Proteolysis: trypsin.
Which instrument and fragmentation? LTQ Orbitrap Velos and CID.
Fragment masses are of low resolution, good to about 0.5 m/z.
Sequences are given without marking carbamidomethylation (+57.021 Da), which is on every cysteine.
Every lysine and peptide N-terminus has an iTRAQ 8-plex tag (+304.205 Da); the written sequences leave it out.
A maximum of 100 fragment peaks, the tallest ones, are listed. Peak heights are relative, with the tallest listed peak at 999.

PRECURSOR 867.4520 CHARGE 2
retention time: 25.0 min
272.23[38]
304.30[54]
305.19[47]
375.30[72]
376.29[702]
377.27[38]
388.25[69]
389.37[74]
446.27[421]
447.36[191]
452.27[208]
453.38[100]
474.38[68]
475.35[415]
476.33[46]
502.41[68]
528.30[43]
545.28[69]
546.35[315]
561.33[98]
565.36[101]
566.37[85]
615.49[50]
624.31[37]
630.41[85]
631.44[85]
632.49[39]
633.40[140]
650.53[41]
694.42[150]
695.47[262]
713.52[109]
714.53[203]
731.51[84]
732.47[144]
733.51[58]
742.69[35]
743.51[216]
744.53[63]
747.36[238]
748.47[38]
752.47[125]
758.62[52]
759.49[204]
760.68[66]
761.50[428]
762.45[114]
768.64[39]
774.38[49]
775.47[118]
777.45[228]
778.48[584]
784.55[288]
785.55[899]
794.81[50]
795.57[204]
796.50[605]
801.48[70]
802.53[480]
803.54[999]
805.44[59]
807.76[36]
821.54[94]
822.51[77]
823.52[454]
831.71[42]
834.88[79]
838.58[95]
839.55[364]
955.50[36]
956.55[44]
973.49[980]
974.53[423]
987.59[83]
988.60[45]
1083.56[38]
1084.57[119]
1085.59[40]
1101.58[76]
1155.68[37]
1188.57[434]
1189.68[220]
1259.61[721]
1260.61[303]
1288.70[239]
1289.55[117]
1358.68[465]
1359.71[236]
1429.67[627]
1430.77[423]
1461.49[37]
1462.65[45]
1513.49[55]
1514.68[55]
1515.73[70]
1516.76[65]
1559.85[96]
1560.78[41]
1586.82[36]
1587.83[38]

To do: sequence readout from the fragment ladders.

Precursor record: m/z 867.4520 | charge 2+ | neutral mass 1732.889 Da.

Start at 19.018 (water plus a proton) and follow the y series from the C-terminus:
y2 304.30: +285.28 = tentatively E + R, or V + W, order unknown
y3 375.30: +71.00 = A
y4 446.27: +70.97 = A
y5 561.33: +115.06 = D
y 747.36: +186.03 = tentatively W, or A + D, or E + G, or S + V, order unknown
y 973.49: +226.13 = tentatively E + P, or L/I + L/I, order unknown
y 1101.58: +128.09 = Q
y 1188.57: +86.99 = S
y 1259.61: +71.04 = A
y 1358.68: +99.07 = V
From the last y ion to the whole peptide (MH+): 375.22 = A with the terminal +304.21

The b ions, taken from the N-terminus, build up from a proton (1.007):
b1 376.29: +375.28 = A with the terminal +304.21
b2 475.35: +99.06 = V
b3 546.35: +71.00 = A
b4 633.40: +87.05 = S
b5 761.50: +128.10 = Q
b7 987.59: +226.09 = tentatively E + P, or L/I + L/I, order unknown
b 1288.70: +301.11 = tentatively D + W, order unknown
b 1559.85: +271.15 = tentatively D + R, order unknown
Beyond the last b ion, up to the whole peptide (MH+, less water): 156.04 = R

Across the two ladders, b 1559.85 to the complement of y 304.30: 129.25 = E

These singly charged ions give only part of the sequence: AVASQ<226.09><186.03>DAAER.

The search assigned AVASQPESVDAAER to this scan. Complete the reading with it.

The gap of 226.09 is PE, calculated 226.095.
The gap of 186.03 is SV, calculated 186.100.
Calculated mass 1732.890 Da; observed 1732.889 Da.

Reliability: 99%
Fragment assignments:
  304.30 y2
  375.30 y3
  376.29 b1
  377.27 b1 13C
  446.27 y4
  475.35 b2
  476.33 b2 13C
  528.30 b3-18
  546.35 b3
  561.33 y5
  615.49 b4-18
  630.41 y12^2+
  633.40 b4
  743.51 b5-18
  747.36 y7
  748.47 y7 13C
  761.50 b5
  762.45 b5 13C
  955.50 y9-18
  956.55 y9-17
  973.49 y9
  974.53 y9 13C
  987.59 b7
  988.60 b7 13C
  1083.56 y10-18
  1084.57 y10-17
  1085.59 y10-17 13C
  1101.58 y10
  1155.68 b9-18
  1188.57 y11
  1189.68 y11 13C
  1259.61 y12
  1260.61 y12 13C
  1288.70 b10
  1289.55 b10 13C
  1358.68 y13
  1559.85 b13
  1560.78 b13 13C